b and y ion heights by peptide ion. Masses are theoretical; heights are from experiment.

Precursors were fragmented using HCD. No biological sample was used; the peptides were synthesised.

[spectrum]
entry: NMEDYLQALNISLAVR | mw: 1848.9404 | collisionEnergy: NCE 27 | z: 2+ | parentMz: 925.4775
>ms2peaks
> 175.119 [19] "y1"
> 246.091 [27] "b2"
> 345.224 [23] "y3"
> 375.133 [15] "b3"
> 458.309 [10] "y4"
> 490.160 [25] "b4"
> 545.341 [34] "y5"
> 653.224 [21] "b5"
> 658.425 [14] "y6"
> 766.308 [12] "b6"
> 772.468 [44] "y7"
> 885.552 [54] "y8"
> 956.589 [78] "y9"
> 965.403 [10] "b8"
> 1084.647 [100] "y10"
> 1197.731 [46] "y11"
> 1360.795 [17] "y12"
> 1475.822 [24] "y13"

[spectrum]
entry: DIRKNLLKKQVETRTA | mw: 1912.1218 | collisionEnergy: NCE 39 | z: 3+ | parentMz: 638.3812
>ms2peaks
> 191.103 [14] "y2"
> 229.118 [31] "b2"
> 314.182 [12] "b5^2"
> 347.204 [13] "y3"
> 370.724 [9] "b6^2"
> 385.219 [25] "b3"
> 448.251 [93] "y4"
> 513.314 [20] "b4"
> 577.294 [54] "y5"
> 627.357 [25] "b5"
> 676.362 [80] "y6"
> 740.441 [37] "b6"
> 804.421 [100] "y7"
> 853.525 [26] "b7"
> 932.516 [42] "y8"
> 981.620 [21] "b8"
> 1060.611 [12] "y9"

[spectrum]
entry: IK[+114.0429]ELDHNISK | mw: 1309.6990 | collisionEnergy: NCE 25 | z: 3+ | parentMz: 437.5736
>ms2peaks
> 147.113 [18] "y1"
> 234.145 [17] "y2"
> 299.669 [27] "y5^2"
> 347.229 [7] "y3"
> 356.229 [7] "b2"
> 357.182 [5] "y6^2"
> 413.725 [10] "y7^2"
> 425.725 [17] "b6^2"
> 461.272 [24] "y4"
> 478.246 [42] "y8^2"
> 482.746 [37] "b7^2"
> 485.272 [9] "b3"
> 539.288 [16] "b8^2"
> 582.804 [19] "b9^2"
> 598.331 [14] "y5"
> 599.315 [100] "y9^2"
> 713.358 [18] "y6"
> 826.442 [5] "y7"
> 850.442 [2] "b6"
> 955.484 [6] "y8"
> 964.485 [4] "b7"

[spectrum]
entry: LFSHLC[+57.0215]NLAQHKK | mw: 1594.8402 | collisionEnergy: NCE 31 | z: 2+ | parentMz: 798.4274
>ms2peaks
> 147.113 [9] "y1"
> 261.160 [17] "b2"
> 275.208 [45] "y2"
> 412.267 [47] "y3"
> 485.251 [43] "b4"
> 540.325 [17] "y4"
> 598.335 [43] "b5"
> 611.362 [23] "y5"
> 624.835 [69] "y10^2"
> 661.327 [12] "b11^2"
> 668.351 [100] "y11^2"
> 724.446 [6] "y6"
> 725.375 [99] "b12^2"
> 741.885 [31] "y12^2"
> 758.365 [19] "b6"
> 838.489 [18] "y7"
> 872.408 [16] "b7"
> 985.492 [24] "b8"
> 998.520 [85] "y8"
> 1056.530 [26] "b9"
> 1111.604 [67] "y9"
> 1184.588 [33] "b10"
> 1248.663 [18] "y10"
> 1321.647 [12] "b11"
> 1335.695 [18] "y11"

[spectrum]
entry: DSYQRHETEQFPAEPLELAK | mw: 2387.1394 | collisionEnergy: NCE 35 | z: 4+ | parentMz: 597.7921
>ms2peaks
> 147.113 [27] "y1"
> 203.066 [2] "b2"
> 218.150 [8] "y2"
> 331.234 [9] "y3"
> 335.710 [25] "y6^2"
> 394.178 [1] "b6^2"
> 435.750 [3] "y8^2"
> 458.699 [5] "b7^2"
> 460.277 [11] "y4"
> 484.277 [8] "y9^2"
> 509.223 [7] "b8^2"
> 573.361 [8] "y5"
> 573.744 [27] "b9^2"
> 637.773 [100] "b10^2"
> 650.289 [3] "b5"
> 670.413 [44] "y6"
> 711.308 [39] "b11^2"
> 759.834 [4] "b12^2"
> 787.348 [3] "b6"
> 795.353 [6] "b13^2"
> 799.456 [6] "y7"
> 859.874 [2] "b14^2"
> 870.493 [9] "y8"
> 916.391 [3] "b7"
> 967.546 [5] "y9"
> 1146.481 [3] "b9"
> 1274.540 [1] "b10"

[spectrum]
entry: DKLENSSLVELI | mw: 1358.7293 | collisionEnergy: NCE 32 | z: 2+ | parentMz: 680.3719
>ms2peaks
> 132.102 [53] "y1"
> 244.129 [9] "b2"
> 245.186 [86] "y2"
> 357.213 [7] "b3"
> 374.229 [8] "y3"
> 387.685 [3] "b7^2"
> 444.227 [8] "b8^2"
> 473.297 [2] "y4"
> 486.256 [16] "b4"
> 493.761 [12] "b9^2"
> 558.283 [6] "b10^2"
> 600.299 [8] "b5"
> 687.331 [8] "b6"
> 774.363 [18] "b7"
> 887.447 [75] "b8"
> 986.515 [52] "b9"
> 1115.558 [100] "b10"
> 1228.642 [9] "b11"

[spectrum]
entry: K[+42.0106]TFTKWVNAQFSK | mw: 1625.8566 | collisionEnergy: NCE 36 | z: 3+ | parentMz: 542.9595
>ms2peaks
> 147.113 [52] "y1"
> 234.145 [48] "y2"
> 272.160 [44] "b2"
> 381.213 [63] "y3"
> 417.729 [7] "b6^2"
> 419.229 [22] "b3"
> 509.272 [18] "y4"
> 520.277 [19] "b4"
> 554.301 [30] "y9^2"
> 580.309 [48] "y5"
> 604.825 [13] "y10^2"
> 648.372 [5] "b5"
> 678.359 [15] "y11^2"
> 694.352 [100] "y6"
> 728.883 [6] "y12^2"
> 793.420 [83] "y7"
> 834.451 [24] "b6"
> 933.519 [5] "b7"
> 979.500 [86] "y8"
> 1107.595 [17] "y9"
> 1208.642 [11] "y10"